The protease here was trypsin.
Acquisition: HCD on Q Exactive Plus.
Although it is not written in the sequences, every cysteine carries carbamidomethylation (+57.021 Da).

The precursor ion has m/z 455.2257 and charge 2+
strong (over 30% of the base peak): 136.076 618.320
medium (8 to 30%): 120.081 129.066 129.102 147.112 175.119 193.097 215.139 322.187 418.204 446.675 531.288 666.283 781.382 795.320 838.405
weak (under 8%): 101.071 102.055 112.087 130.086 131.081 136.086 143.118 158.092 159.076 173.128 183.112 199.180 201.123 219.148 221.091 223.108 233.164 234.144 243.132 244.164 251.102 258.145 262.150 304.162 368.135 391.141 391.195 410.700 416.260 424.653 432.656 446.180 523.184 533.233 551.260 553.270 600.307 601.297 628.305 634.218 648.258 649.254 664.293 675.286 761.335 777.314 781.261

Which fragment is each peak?
175.12 is y1; 304.16 is y2; 418.20 is y3; 531.29 is y4; 618.32 is y5; 781.38 is y6; 391.20 is y6++; 838.41 is y7; 129.07 is b2; 158.09 is y1-NH3; 600.31 is y5-H2O; 601.30 is y5-NH3; 410.70 is y7-H2O++; 101.07 is a2; 173.13 is SL-CO internal; 183.11 is SL-H2O internal; 193.10 is GY-CO internal; 201.12 is SL internal; 221.09 is GY internal; 223.11 is YS-CO internal; 251.10 is YS internal; 102.06 is imm E; 112.09 is imm R-NH3; 136.08 is imm Y

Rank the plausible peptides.
AGYSLNER (0.99)

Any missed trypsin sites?
None were missed.

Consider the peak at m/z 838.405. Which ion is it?
The peak at m/z 838.405 belongs to y7, i.e. the last 7 residues (GYSLNER), charge 1+.